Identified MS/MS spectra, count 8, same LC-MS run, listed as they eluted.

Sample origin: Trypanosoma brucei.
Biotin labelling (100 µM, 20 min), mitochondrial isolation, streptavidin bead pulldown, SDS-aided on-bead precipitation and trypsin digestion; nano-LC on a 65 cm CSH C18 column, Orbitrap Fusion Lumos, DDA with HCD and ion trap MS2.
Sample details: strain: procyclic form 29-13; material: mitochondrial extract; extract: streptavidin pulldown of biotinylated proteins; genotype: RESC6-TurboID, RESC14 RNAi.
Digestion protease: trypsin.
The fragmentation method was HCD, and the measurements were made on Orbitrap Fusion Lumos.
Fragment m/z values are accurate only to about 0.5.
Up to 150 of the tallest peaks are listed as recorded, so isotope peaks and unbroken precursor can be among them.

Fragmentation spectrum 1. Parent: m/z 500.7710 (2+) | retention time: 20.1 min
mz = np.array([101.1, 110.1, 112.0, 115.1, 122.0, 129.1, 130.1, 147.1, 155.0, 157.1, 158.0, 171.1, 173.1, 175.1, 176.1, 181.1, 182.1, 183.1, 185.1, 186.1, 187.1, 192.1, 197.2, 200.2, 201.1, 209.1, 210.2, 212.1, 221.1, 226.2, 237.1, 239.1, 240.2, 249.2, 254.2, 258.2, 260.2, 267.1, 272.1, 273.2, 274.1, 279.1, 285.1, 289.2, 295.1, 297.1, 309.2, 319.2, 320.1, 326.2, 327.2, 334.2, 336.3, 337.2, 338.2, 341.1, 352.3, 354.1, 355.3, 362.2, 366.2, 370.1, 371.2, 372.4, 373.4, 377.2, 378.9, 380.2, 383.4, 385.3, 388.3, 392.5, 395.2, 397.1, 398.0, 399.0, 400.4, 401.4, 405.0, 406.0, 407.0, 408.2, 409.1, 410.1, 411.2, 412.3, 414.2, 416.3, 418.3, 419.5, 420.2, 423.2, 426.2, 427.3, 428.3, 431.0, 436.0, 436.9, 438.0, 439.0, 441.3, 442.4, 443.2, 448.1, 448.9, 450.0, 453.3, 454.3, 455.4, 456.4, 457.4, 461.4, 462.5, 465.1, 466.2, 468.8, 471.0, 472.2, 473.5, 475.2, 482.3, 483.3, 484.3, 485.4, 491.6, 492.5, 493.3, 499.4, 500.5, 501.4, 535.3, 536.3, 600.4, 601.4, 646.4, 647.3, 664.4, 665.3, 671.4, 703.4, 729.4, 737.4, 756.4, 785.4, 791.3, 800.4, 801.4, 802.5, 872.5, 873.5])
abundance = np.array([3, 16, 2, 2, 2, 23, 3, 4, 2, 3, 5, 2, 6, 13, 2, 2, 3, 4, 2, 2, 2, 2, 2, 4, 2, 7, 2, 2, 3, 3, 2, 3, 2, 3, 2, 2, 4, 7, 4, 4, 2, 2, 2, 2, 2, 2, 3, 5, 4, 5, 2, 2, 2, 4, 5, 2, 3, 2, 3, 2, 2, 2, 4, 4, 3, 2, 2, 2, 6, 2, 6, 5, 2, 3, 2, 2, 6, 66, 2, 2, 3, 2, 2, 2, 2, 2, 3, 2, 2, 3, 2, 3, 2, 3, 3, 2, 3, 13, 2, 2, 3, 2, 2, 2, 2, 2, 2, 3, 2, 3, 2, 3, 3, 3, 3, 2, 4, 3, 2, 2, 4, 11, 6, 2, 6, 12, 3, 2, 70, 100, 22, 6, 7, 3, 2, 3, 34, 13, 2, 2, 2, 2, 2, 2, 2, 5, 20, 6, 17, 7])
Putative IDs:
1) KAHEFVNR (0.99)
Protein: Uncharacterized protein (Tb08.29H22.400, Q57W10)
Peak identities:
101.1 a1
110.1 immonium H
175.1 y1
183.1 b2-NH3
200.2 b2
289.2 y2
319.2 b3-H2O
337.2 b3
388.3 y3
401.4 y6^2
436.9 y7^2
491.6 precursor-H2O^2
535.3 y4
536.3 y4 13C
646.4 y5-H2O
664.4 y5
665.3 y5 13C
801.4 y6
802.5 y6 13C
872.5 y7
873.5 y7 13C

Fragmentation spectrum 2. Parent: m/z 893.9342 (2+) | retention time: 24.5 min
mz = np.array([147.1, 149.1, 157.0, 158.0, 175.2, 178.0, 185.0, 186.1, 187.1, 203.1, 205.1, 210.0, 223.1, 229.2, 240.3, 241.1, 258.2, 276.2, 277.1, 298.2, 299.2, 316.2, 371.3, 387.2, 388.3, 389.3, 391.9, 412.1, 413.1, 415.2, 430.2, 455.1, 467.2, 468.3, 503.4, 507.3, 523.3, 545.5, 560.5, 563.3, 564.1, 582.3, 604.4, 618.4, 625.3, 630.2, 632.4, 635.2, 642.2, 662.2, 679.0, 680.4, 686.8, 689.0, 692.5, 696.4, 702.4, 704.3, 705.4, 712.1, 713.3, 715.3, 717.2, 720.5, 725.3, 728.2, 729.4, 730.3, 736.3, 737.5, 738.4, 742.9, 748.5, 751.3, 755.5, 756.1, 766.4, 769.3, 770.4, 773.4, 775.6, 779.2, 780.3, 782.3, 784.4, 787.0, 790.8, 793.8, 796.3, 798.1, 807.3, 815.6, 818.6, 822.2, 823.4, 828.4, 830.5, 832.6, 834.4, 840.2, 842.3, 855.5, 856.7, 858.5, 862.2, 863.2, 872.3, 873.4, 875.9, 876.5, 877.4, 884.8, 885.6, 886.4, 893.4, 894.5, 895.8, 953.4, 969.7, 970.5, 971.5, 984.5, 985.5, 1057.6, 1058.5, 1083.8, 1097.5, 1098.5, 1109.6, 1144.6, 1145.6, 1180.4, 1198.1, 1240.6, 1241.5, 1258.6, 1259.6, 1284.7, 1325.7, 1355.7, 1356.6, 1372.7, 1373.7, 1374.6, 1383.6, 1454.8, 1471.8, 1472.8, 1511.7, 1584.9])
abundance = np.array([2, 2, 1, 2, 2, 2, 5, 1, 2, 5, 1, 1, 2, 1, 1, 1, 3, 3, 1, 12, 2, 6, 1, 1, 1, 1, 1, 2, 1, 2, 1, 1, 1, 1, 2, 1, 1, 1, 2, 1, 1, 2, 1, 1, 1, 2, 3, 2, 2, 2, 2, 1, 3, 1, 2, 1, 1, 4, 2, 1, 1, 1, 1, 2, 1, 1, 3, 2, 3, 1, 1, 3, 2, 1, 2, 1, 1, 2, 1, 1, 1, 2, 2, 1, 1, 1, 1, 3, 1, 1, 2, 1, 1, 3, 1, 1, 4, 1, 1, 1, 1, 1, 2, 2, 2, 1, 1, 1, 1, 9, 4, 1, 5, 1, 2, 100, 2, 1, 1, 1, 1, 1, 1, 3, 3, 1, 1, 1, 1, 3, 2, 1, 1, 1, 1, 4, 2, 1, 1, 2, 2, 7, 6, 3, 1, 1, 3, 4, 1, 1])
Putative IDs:
1) TTLVNNSSNSHENIEK (0.99)
Protein: Elongation factor G2-like protein (Tb11.01.0710, Q384D0)
Peak identities:
147.1 y1
175.2 a2
185.0 b2-H2O
203.1 b2
258.2 y2-H2O
276.2 y2
298.2 b3-H2O
316.2 b3
371.3 y3-H2O
389.3 y3
503.4 y4
625.3 b6-H2O
632.4 y5
769.3 y6
970.5 y8
1057.6 y9
1058.5 y9 13C
1144.6 y10
1145.6 y10 13C
1240.6 y11-H2O
1258.6 y11
1259.6 y11 13C
1284.7 b12
1372.7 y12
1373.7 y12 13C
1471.8 y13
1511.7 b14
1584.9 y14

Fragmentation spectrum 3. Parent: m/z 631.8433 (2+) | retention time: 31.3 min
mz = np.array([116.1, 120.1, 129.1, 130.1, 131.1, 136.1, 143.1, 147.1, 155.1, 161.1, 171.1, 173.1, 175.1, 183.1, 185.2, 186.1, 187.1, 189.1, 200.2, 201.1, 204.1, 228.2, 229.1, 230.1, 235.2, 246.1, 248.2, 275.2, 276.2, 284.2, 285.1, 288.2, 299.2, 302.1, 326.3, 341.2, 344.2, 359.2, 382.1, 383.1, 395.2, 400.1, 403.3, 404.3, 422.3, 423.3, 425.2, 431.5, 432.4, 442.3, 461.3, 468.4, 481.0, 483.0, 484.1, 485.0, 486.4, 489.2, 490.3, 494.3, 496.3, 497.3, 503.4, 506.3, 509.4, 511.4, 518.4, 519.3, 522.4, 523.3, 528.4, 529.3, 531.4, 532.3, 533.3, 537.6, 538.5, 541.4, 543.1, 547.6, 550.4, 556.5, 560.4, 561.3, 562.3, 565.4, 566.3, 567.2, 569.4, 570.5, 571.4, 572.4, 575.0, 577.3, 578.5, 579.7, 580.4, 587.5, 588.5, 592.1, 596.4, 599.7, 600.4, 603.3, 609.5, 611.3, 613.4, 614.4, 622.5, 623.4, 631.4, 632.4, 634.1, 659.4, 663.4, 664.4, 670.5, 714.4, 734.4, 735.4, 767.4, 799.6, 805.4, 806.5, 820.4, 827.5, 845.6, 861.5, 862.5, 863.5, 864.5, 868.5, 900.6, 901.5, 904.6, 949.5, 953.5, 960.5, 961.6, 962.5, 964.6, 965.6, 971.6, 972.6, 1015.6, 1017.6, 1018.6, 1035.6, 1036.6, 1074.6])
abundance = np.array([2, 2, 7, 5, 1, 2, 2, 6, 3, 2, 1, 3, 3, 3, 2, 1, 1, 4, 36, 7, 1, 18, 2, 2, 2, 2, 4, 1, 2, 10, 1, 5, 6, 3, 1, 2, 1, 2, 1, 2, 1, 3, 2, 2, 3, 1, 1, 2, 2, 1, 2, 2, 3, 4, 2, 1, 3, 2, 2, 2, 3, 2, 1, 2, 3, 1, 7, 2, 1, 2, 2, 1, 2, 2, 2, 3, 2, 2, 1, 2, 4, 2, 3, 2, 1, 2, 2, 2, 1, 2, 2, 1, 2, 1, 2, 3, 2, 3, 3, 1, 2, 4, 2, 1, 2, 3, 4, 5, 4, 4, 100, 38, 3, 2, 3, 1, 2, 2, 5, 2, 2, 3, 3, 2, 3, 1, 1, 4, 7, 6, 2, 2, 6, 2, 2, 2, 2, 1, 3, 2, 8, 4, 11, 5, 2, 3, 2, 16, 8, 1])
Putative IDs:
1) NIATEALQM[Oxidation]KK (0.99)
Protein: RNA-editing substrate-binding complex 6 protein domain-containing protein (Tb05.26K5.120, Q57ZX7)
Peak identities:
129.1 y1-H2O
147.1 y1
200.2 a2
228.2 b2
275.2 y2
299.2 b3
383.1 b4-NH3
400.1 b4
422.3 y3
483.0 y8^2
511.4 b5-H2O
518.4 y9^2
532.3 y4-H2O
550.4 y4
663.4 y5
664.4 y5 13C
734.4 y6
735.4 y6 13C
863.5 y7
864.5 y7 13C
964.6 y8
965.6 y8 13C
971.6 b9-NH3
972.6 b9-NH3 13C
1017.6 y9-H2O
1035.6 y9
1036.6 y9 13C

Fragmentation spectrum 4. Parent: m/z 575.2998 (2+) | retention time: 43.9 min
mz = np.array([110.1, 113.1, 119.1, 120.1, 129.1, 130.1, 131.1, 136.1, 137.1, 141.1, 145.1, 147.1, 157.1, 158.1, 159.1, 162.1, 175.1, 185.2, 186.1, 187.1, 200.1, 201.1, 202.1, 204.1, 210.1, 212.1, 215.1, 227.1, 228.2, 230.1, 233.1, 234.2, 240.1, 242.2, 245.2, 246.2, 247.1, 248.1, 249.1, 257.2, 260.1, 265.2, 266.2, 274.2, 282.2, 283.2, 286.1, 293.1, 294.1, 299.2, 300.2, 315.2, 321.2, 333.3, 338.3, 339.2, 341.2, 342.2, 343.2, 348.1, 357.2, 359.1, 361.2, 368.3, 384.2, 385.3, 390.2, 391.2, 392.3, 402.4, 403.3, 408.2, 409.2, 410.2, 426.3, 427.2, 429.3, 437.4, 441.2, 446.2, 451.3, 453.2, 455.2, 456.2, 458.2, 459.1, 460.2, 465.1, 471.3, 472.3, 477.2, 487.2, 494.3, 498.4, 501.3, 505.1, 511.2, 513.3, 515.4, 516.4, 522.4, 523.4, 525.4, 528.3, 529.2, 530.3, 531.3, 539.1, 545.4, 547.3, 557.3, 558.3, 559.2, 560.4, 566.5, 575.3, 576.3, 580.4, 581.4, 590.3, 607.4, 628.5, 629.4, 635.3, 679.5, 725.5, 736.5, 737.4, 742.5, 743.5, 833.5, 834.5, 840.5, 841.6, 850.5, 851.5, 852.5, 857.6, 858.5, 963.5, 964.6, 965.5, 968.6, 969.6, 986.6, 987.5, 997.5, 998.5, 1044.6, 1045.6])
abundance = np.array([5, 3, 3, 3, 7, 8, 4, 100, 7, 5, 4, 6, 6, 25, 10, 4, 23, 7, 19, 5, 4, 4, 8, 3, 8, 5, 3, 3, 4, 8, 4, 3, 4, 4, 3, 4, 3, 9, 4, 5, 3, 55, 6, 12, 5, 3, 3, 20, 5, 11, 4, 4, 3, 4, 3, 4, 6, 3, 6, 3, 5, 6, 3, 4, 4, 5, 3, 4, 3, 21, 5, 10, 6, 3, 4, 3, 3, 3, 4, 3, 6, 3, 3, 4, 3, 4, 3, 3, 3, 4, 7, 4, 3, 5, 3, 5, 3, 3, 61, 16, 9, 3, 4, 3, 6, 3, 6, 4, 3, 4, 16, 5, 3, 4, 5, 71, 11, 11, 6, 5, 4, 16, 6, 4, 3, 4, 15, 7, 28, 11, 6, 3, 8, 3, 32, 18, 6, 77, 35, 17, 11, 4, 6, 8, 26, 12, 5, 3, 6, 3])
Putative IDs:
1) YEDNILQVR (0.99)
Protein: ATP-dependent RNA helicase (Tb04.1H19.1490, D6XFK8)
Peak identities:
157.1 y1-H2O
158.1 y1-NH3
175.1 y1
265.2 a2
274.2 y2
293.1 b2
385.3 y3-NH3
390.2 b3-H2O
402.4 y3
403.3 y3 13C
408.2 b3
498.4 y4-NH3
515.4 y4
516.4 y4 13C
522.4 b4
523.4 b4 13C
628.5 y5
629.4 y5 13C
635.3 b5
725.5 y6-NH3
742.5 y6
743.5 y6 13C
840.5 y7-NH3
841.6 y7-NH3 13C
857.6 y7
858.5 y7 13C
968.6 y8-H2O
969.6 y8-NH3
986.6 y8
987.5 y8 13C

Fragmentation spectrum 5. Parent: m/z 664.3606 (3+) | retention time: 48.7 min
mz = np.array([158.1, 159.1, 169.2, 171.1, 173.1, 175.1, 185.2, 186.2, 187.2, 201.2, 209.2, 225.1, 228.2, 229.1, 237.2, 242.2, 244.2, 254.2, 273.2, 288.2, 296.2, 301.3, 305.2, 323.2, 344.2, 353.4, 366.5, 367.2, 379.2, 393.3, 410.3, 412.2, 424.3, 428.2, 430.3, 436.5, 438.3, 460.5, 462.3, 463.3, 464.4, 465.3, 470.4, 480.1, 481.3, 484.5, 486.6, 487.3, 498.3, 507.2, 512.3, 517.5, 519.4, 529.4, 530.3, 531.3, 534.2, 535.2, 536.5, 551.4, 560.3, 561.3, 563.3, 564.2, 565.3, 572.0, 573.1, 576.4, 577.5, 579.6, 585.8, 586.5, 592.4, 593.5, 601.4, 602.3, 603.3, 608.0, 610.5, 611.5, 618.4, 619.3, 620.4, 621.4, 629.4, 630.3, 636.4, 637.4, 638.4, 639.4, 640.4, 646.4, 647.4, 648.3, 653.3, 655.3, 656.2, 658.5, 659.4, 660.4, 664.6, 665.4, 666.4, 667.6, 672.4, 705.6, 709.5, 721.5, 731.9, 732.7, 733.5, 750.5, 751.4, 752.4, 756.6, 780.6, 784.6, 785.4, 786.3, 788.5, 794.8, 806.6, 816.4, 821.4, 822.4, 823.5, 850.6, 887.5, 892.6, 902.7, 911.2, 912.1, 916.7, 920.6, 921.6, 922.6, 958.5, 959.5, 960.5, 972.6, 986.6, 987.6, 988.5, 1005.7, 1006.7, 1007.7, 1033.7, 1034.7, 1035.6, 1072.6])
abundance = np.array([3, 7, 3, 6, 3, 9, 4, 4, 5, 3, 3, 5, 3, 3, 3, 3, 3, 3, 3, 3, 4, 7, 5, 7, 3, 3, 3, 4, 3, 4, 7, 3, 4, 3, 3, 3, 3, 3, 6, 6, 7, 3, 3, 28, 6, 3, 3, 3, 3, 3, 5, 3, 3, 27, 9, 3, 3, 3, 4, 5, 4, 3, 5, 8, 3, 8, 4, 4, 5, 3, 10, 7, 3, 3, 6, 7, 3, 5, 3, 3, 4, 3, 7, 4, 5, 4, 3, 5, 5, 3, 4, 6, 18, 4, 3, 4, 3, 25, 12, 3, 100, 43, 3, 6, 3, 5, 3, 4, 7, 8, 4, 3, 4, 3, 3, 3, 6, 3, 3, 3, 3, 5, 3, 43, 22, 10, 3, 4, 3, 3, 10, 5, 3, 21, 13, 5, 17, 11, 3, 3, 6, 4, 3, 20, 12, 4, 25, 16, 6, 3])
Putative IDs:
1) GIPRPAITNLHYEPAWR (0.99)
Protein: Uncharacterized protein (Tb08.5H5.480, Q57UJ2)
Peak identities:
159.1 immonium W
171.1 b2
175.1 y1
424.3 b4
480.1 y7^2
512.3 y4-NH3
529.4 y4
530.3 y4 13C
536.5 y8^2
592.4 b6
593.5 y9^2
640.4 y5-H2O
667.6 b12^2
705.6 b7
731.9 b13^2
784.6 y13^2
806.6 b8
821.4 y6
822.4 y6 13C
911.2 y15^2
920.6 b9
921.6 b9 13C
958.5 y7
959.5 y7 13C
1033.7 b10
1034.7 b10 13C

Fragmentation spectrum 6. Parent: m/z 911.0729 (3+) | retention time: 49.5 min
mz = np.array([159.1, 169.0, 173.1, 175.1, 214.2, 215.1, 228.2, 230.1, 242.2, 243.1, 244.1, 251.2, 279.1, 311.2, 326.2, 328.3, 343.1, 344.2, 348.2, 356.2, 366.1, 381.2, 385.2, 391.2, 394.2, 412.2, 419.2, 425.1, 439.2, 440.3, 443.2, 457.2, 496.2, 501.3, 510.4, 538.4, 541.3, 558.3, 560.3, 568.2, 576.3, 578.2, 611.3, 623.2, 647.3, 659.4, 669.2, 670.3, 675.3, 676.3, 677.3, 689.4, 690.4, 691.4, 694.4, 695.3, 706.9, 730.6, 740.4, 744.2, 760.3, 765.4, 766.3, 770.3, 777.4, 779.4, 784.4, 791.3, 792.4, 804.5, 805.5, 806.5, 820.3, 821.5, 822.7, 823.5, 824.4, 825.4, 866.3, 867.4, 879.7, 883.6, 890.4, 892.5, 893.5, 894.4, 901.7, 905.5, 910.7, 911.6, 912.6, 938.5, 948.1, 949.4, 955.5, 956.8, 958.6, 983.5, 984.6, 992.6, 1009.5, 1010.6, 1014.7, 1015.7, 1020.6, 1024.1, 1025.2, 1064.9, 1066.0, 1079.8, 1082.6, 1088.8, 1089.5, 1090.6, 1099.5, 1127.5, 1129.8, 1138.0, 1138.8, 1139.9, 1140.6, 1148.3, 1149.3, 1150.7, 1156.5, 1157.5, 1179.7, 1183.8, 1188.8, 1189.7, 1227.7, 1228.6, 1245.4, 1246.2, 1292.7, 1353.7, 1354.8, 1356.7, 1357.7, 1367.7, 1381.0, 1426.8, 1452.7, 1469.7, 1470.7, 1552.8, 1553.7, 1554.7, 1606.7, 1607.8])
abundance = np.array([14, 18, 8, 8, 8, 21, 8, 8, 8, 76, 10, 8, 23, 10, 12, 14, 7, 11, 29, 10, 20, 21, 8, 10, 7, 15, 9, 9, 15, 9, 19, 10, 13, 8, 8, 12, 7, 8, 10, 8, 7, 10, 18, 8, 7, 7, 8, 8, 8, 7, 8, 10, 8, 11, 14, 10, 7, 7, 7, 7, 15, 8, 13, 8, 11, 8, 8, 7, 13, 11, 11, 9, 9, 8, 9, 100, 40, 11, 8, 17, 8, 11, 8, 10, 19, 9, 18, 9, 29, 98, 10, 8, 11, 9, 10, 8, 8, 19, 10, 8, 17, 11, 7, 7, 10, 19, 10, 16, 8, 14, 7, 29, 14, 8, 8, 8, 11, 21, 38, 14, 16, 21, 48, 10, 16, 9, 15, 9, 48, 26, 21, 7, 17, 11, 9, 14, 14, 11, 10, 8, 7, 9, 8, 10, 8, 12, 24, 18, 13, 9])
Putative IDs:
1) GGQLTVEMDGHHLEAFADPDDDYAK (0.99)
Protein: Cytochrome c oxidase subunit V, putative (Tb09.160.1820, Q38FK9)
Peak identities:
215.1 a3
243.1 b3
356.2 b4
381.2 y3
439.2 b5-H2O
457.2 b5
496.2 y4
538.4 b6-H2O
611.3 y5
823.5 y7
824.4 y7 13C
938.5 y8
958.6 y17^2
992.6 y9-NH3
1009.5 y9
1010.6 y9 13C
1024.1 y18^2
1088.8 y19^2
1138.0 y20^2
1156.5 y10
1157.5 y10 13C
1188.8 y21^2
1227.7 y11
1228.6 y11 13C
1245.4 y22^2
1356.7 y12
1357.7 y12 13C
1469.7 y13
1470.7 y13 13C
1606.7 y14
1607.8 y14 13C

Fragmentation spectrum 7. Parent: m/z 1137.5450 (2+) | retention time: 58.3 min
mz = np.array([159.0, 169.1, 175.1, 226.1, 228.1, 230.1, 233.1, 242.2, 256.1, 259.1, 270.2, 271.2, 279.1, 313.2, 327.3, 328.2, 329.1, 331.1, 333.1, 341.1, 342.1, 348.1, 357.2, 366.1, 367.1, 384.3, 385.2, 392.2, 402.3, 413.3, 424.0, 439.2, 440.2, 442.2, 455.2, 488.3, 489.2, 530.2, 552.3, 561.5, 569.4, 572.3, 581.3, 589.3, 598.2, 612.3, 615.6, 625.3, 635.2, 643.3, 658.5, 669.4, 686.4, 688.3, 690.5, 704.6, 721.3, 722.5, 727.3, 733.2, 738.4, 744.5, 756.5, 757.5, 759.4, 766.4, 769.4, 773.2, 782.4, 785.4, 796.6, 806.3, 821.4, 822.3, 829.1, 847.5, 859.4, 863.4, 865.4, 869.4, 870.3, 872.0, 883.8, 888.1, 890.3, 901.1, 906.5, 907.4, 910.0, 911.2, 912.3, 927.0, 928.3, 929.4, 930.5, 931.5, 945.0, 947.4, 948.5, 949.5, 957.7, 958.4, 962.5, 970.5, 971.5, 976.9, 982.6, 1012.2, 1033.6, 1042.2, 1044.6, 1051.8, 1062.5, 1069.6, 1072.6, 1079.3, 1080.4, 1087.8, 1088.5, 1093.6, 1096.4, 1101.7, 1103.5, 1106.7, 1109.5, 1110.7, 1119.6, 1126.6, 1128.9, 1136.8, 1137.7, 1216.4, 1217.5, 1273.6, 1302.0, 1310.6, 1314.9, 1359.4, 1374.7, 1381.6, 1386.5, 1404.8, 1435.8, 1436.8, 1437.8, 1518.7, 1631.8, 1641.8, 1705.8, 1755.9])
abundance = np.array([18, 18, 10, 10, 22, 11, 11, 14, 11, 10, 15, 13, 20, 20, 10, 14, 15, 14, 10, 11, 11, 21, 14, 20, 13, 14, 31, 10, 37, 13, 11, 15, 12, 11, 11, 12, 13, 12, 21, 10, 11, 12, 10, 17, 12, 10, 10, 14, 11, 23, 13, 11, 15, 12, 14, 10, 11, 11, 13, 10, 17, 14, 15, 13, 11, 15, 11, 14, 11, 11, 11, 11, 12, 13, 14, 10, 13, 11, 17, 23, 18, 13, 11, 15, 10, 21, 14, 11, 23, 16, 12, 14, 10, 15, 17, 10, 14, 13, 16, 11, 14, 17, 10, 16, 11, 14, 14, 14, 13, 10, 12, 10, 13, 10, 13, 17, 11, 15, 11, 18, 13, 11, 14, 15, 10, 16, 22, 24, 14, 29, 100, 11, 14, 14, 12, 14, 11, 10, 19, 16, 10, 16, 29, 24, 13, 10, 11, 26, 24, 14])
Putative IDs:
1) IQAAANPYATFGVTPFSDM[Oxidation]TR (0.99)
Protein: Cysteine proteinase (P14658)
Peak identities:
175.1 y1
242.2 b2
313.2 b3
384.3 b4
455.2 b5
569.4 b6
625.3 y5
869.4 y7
970.5 y8
971.5 y8 13C
1069.6 y9
1109.5 y10-NH3
1126.6 y10
1128.9 precursor-H2O^2
1273.6 y11
1374.7 y12
1705.8 y15

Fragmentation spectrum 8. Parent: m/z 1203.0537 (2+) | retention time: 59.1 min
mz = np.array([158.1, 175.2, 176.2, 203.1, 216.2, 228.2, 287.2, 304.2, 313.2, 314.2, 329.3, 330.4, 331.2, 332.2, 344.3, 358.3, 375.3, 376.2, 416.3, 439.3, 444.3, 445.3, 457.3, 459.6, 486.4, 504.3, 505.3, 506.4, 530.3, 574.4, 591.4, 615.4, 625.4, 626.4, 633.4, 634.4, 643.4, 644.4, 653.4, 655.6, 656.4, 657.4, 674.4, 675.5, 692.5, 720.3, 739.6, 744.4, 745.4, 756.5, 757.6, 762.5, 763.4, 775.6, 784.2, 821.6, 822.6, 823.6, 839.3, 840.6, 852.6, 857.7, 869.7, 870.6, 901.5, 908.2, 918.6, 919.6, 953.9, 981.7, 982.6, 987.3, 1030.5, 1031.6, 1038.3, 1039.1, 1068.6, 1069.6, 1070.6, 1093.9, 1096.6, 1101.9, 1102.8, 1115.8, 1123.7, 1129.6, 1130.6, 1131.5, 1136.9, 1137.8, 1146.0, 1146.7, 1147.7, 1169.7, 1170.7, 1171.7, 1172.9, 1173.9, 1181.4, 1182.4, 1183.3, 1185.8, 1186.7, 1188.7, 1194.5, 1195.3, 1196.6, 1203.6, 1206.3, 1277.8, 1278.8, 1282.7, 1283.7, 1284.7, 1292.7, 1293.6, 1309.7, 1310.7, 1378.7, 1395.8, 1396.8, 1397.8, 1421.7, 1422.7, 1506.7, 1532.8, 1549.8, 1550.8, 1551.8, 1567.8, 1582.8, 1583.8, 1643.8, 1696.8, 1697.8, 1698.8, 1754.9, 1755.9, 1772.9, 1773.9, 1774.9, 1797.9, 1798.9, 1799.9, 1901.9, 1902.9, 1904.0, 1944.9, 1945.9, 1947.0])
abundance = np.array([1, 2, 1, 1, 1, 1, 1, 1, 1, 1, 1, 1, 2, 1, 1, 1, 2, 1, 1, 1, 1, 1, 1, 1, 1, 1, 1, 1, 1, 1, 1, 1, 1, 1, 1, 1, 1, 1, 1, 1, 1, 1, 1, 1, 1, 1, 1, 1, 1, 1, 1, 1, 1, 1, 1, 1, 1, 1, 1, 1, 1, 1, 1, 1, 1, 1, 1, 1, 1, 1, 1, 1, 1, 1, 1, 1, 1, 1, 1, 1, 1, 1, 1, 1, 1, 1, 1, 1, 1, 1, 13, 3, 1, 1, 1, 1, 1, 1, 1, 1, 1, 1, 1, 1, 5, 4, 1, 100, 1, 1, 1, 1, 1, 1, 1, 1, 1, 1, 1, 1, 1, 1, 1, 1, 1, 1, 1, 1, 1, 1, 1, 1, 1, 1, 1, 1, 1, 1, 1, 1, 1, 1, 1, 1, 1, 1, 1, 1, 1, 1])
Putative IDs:
1) DSQIFTFQEYVEREEEAER (0.99)
Protein: Electon transport protein SCO1/SCO2, putative (Tb09.160.1140, Q38FS2)
Peak identities:
313.2 b3-H2O
331.2 b3
375.3 y3
376.2 y3 13C
444.3 b4
445.3 b4 13C
504.3 y4
505.3 y4 13C
591.4 b5
633.4 y5
634.4 y5 13C
655.6 y10^2
674.4 b6-H2O
692.5 b6
762.5 y6
763.4 y6 13C
821.6 b7-H2O
822.6 b7-H2O 13C
857.7 y13^2
901.5 y7-NH3
908.2 y14^2
918.6 y7
919.6 y7 13C
981.7 y15^2
1030.5 y8-NH3
1031.6 y8-NH3 13C
1038.3 y16^2
1129.6 y9-NH3
1130.6 y9-NH3 13C
1146.0 y18^2
1194.5 precursor-H2O^2
1292.7 y10-NH3
1293.6 y10-NH3 13C
1309.7 y10
1310.7 y10 13C
1421.7 y11-NH3
1422.7 y11-NH3 13C
1549.8 y12-NH3
1550.8 y12-NH3 13C
1696.8 y13-NH3
1697.8 y13-NH3 13C
1772.9 b14
1773.9 b14 13C
1797.9 y14-NH3
1798.9 y14-NH3 13C
1901.9 b15
1902.9 b15 13C
1944.9 y15-NH3
1945.9 y15-NH3 13C